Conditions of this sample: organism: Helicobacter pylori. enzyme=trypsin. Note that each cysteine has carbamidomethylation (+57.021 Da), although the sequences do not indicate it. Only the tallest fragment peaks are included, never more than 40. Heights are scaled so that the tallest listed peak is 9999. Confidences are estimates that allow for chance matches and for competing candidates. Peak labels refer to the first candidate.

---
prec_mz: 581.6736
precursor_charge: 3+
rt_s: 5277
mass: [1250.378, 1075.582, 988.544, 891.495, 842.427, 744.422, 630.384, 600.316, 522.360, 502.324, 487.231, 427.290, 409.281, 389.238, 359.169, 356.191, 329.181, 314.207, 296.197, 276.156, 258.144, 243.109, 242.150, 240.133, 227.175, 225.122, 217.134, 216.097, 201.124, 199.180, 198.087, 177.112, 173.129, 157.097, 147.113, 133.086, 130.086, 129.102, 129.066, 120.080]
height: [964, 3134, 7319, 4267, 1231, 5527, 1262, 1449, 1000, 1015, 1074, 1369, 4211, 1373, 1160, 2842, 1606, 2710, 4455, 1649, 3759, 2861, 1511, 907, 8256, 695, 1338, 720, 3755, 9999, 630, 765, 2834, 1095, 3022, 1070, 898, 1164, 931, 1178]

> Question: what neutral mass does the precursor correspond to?
1741.999 Da, where the mass equals 3 times (m/z − 1.00728).

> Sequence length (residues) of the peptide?
Number of residues: 15.

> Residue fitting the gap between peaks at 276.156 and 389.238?
The match is leucine or isoleucine (L/I): gap 113.082, residue mass 113.084.

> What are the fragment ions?
147.113 → y1
276.156 → y2
389.238 → y3
502.324 → y4
630.384 → y5
744.422 → y6
891.495 → y7
988.544 → y8
1075.582 → y9
227.175 → b2
427.290 → b4
129.102 → y1-H2O
130.086 → y1-NH3
258.144 → y2-H2O
409.281 → b4-H2O
522.360 → b5-H2O
199.180 → a2
173.129 → internal-LS-CO
198.087 → internal-QS-H2O
201.124 → internal-LS
216.097 → internal-QS
242.150 → internal-LQ
243.109 → internal-NQ
296.197 → internal-LLS-H2O
314.207 → internal-LLS
329.181 → internal-SLQ
356.191 → internal-NQL
359.169 → internal-PFN
487.231 → internal-PFNQ
600.316 → internal-PFNQL
120.080 → imm. F

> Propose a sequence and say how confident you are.
- ILLSLQSPFNQLIEK (prob. 0.95)

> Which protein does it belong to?
Urease accessory protein UreF (ureF, Q09065, Helicobacter pylori), residues 207 to 221.

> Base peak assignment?
The peak at m/z 199.180 belongs to a2, i.e. the first 2 residues (IL), charge 1+, minus CO.

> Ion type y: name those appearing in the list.
y1, y2, y3, y4, y5, y6, y7, y8 and y9.